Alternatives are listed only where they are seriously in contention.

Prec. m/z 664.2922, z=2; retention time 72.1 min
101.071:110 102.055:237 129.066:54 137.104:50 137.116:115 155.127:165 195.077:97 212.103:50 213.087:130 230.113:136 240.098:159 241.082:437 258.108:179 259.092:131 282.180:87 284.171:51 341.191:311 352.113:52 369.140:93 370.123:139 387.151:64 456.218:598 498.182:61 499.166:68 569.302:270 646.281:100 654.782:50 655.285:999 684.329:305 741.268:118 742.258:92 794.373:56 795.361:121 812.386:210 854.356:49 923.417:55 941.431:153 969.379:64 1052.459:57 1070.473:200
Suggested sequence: QEEEAGN[Deamidated]KMYK
Match confidence: fairly confident, 90%
Modified residues: deamidation on N7
Molecular formula: C55H86N14O22S
Monoisotopic mass: 1326.5762 Da
Precursor mass error: -4.8 ppm
Matched intensity: 69%
Order not shown by the fragments: Q1-E2, A5-G6, K8-K11
Ion assignments: [(655.285, "prec-H2O++"), (241.082, "b2-NH3+"), (684.329, "y5+"), (569.302, "y4+"), (102.055, "immonium E"), (812.386, "y7+"), (1070.473, "y9+"), (258.108, "b2+"), (240.098, "b2-H2O+"), (941.431, "y8+"), (370.123, "b3-NH3+"), (230.113, "a2+"), (259.092, "internal-EE"), (795.361, "y7-NH3+"), (741.268, "b7-H2O+"), (101.071, "a1+"), (369.140, "b3-H2O+"), (742.258, "b7-NH3+"), (499.166, "b4-NH3+"), (387.151, "b3+"), (498.182, "b4-H2O+"), (1052.459, "y9-H2O+"), (923.417, "y8-H2O+"), (129.066, "internal-AG")]

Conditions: The origin of the sample is Homo sapiens. Experimental condition: material: breast tumour tissue (FFPE) spiked with super-SILAC mix. The experiment used HCD for fragmentation.